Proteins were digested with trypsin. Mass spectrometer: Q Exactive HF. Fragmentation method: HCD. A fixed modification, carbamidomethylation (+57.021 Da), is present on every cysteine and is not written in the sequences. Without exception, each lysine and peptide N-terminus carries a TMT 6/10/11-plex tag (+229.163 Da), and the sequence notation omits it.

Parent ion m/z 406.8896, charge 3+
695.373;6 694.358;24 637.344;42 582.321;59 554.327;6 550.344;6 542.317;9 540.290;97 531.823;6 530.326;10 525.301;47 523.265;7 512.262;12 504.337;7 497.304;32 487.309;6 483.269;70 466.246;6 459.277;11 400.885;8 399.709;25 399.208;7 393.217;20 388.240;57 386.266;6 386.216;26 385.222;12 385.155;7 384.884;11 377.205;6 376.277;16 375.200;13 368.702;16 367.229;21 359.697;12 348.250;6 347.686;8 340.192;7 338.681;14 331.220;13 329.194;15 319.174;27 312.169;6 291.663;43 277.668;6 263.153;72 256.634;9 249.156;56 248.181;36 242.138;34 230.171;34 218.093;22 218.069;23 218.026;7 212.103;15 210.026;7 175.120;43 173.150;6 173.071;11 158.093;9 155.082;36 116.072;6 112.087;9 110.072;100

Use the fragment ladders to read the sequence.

The precursor is at m/z 406.8896, its charge is 3+, and its neutral mass is 1217.647 Da.

y ions, from the C-terminus, starting at water plus a proton (19.018):
y1 175.120: +156.102 = R
y3 329.194: +154.074 = a gap that may be G + P (this step gives no order)
y4 386.216: +57.022 = G
y5 483.269: +97.053 = P
y6 540.290: +57.021 = G
y7 637.344: +97.054 = P
y8 694.358: +57.014 = G
Last y ion to whole peptide (MH+): 524.30 = a stretch of undetermined residues

b ladder, starting at 1.007 for a proton, read from the N-terminus:
b1 331.220: +330.213 = T with the terminal +229.16
b2 388.240: +57.020 = G
b3 525.301: +137.061 = H
b4 582.321: +57.020 = G

So far the sequence reads TGHGPGPG<154.074>R, with masses in place of the unread parts.

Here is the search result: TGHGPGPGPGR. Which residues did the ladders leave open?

The gap of 154.074 is PG, calculated 154.074.
Its calculated mass is 1217.647 Da, and the precursor gives 1217.647.

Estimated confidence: confident
What each peak is:
- 175.120: y1
- 329.194: y3
- 386.216: y4
- 483.269: y5
- 242.138: y5^2
- 540.290: y6
- 637.344: y7
- 319.174: y7^2
- 694.358: y8
- 347.686: y8^2
- 331.220: b1
- 388.240: b2
- 525.301: b3
- 263.153: b3^2
- 582.321: b4
- 291.663: b4^2
- 340.192: b5^2
- 368.702: b6^2
- 158.093: y1-NH3
- 312.169: y3-NH3
- 466.246: y5-NH3
- 523.265: y6-NH3
- 359.697: b6-H2O^2
- 497.304: a3
- 554.327: a4
- 400.885: precursor-H2O^3
- 155.082: GP internal
- 212.103: GPG internal
- 110.072: Imm-H
- 112.087: Imm-R-NH3
- 230.171: tag ion